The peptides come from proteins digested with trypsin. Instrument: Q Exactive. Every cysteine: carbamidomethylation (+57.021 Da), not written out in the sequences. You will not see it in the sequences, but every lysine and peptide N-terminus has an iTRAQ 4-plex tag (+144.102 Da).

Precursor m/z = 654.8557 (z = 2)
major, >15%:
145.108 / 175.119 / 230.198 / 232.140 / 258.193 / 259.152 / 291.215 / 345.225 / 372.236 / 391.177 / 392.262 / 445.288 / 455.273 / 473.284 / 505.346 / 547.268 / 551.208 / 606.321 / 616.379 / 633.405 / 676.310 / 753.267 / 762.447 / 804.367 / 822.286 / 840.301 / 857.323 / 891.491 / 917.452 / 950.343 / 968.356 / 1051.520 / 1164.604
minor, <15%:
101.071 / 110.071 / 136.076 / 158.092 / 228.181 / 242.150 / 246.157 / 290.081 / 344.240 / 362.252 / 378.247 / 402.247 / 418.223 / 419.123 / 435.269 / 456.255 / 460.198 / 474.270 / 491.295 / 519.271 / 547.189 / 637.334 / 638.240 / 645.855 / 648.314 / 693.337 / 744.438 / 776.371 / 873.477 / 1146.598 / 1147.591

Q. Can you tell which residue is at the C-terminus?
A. It is lysine (K).

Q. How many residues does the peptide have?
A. 8 residues in total.

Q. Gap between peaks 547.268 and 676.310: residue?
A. With a residue mass of 129.043, glutamate (E) matches the gap of 129.042.

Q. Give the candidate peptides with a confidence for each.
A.
1. LCEEQLTK: 99%

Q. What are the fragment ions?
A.
immonium Q: 101.071
whole tag: 145.108
a_1: 230.198
internal QL: 242.150
b_1: 258.193
internal CE: 290.081
y_1: 291.215
y_2: 392.262
b_2: 418.223
internal CEE: 419.123
y_3: 505.346
a_3: 519.271
b_3: 547.268
y_4-NH3: 616.379
y_4: 633.405
precursor-H2O++: 645.855
a_4: 648.314
b_4: 676.310
y_5-H2O: 744.438
y_5: 762.447
a_5: 776.371
b_5: 804.367
y_6-H2O: 873.477
y_6: 891.491
b_6: 917.452
y_7: 1051.520

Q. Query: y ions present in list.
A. y1, y2, y3, y4, y5, y6 and y7.

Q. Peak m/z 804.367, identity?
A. The ion observed at m/z 804.367 is b_5. It represents the first 5 residues (LCEEQ), charge 1+.